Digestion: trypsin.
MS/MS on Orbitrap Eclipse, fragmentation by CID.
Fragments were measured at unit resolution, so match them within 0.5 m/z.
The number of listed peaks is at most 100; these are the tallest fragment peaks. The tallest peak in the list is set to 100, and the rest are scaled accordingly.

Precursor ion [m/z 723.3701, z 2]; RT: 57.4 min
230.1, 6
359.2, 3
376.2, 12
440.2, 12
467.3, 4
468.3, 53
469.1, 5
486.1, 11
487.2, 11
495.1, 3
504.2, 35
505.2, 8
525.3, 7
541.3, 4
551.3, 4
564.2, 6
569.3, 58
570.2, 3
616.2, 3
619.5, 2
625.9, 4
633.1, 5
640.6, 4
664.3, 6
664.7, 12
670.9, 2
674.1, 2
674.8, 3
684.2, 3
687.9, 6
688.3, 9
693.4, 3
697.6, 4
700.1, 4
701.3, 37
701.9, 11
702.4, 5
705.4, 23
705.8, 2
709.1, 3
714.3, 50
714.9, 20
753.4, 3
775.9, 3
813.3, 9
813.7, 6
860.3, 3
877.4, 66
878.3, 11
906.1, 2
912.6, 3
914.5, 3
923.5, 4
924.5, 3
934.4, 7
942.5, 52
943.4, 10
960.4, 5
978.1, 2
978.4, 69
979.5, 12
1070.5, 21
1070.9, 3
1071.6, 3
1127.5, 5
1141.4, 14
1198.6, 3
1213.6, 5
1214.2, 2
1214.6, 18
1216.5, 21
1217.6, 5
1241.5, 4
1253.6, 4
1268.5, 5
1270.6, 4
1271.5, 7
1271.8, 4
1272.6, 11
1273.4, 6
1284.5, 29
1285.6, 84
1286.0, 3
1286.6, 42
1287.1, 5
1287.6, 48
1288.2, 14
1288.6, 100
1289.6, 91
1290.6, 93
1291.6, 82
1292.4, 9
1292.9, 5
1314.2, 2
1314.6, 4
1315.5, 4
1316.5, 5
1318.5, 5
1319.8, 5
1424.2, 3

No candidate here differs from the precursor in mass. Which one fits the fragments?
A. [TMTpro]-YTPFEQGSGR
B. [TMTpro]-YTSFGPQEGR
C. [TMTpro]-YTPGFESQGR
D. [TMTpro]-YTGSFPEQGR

Answer: A

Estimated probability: 99%
Ion assignments: 376.2: y4; 504.2: y5; 877.4: y8; 978.4: y9; 468.3: b1; 569.3: b2; 813.3: b4; 942.5: b5; 1070.5: b6; 1127.5: b7; 1214.6: b8; 359.2: y4-NH3; 487.2: y5-NH3; 616.2: y6-NH3; 860.3: y8-NH3; 960.4: y9-H2O; 551.3: b2-H2O; 1253.6: b9-H2O; 440.2: a1; 541.3: a2; 914.5: a5; 714.3: precursor-H2O^2; 469.1: b1 13C; 505.2: y5 13C; 570.2: b2 13C; 878.3: y8 13C; 943.4: b5 13C; 979.5: y9 13C